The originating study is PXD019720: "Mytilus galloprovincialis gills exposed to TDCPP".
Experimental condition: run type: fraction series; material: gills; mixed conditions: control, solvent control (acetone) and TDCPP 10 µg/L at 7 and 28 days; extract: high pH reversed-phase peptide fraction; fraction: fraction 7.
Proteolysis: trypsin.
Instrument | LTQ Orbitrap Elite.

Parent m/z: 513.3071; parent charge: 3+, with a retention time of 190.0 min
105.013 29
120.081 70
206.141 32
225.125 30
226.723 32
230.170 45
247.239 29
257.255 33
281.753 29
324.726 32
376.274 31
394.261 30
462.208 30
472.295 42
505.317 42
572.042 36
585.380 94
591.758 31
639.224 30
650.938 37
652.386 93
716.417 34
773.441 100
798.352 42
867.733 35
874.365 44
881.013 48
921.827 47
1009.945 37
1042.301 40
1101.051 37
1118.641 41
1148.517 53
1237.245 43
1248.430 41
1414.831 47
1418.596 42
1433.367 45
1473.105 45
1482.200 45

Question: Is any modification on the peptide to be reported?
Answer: Yes, modified as follows: a TMT 6/10/11-plex tag on the N-terminus and a TMT 6/10/11-plex tag on K9.

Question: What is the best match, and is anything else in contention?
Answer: (+229.16)-ELLMGIFEK(+229.16) - 99%

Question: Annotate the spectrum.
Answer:
- 376.274: y1
- 505.317: y2
- 652.386: y3
- 472.295: b2
- 585.380: b3
- 716.417: b4
- 773.441: b5
- 120.081: immonium F
- 230.170: tag ion